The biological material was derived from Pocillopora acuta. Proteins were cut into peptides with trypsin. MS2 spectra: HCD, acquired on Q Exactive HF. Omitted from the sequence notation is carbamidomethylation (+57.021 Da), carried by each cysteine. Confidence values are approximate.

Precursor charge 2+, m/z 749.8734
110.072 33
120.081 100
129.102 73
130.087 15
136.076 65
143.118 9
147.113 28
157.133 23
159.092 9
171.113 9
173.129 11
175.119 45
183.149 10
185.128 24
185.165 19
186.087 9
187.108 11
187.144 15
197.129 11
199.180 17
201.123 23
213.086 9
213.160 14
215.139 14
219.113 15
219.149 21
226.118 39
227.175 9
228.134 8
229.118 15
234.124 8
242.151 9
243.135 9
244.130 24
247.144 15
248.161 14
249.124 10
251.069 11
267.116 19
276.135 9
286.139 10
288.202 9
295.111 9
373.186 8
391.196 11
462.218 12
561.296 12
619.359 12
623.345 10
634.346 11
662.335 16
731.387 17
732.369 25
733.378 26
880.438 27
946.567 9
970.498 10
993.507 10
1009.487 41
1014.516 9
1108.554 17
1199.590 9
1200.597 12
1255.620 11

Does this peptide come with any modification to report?
No, there is none to report.

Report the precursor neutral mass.
Taking the proton mass 1.00728 off the m/z and then multiplying by 2 gives 1497.732 Da.

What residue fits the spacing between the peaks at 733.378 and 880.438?
Measured gap 147.060 versus residue mass 147.068: a match to phenylalanine (F).

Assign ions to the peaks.
120.081 [immonium F], 129.102 [y1-H2O+], 130.087 [y1-NH3+], 147.113 [y1+], 201.123 [y2-NH3+], 226.118 [b3-H2O+], 244.130 [b3+], 373.186 [b4-H2O+], 391.196 [b4+], 462.218 [y4+], 561.296 [y5+], 662.335 [y6+], 733.378 [y7+], 880.438 [y8+], 1009.487 [y9+], 1108.554 [y10+], 1255.620 [y11+]

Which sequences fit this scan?
1. GSVFVEFATVDEAK (confident)

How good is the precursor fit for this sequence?
Theoretical m/z = 749.8748, thus error = -1.9 ppm.

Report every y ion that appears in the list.
y1, y4, y5, y6, y7, y8, y9, y10 and y11.

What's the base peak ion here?
At m/z 120.081 the ion is immonium F, which denotes the immonium ion of phenylalanine.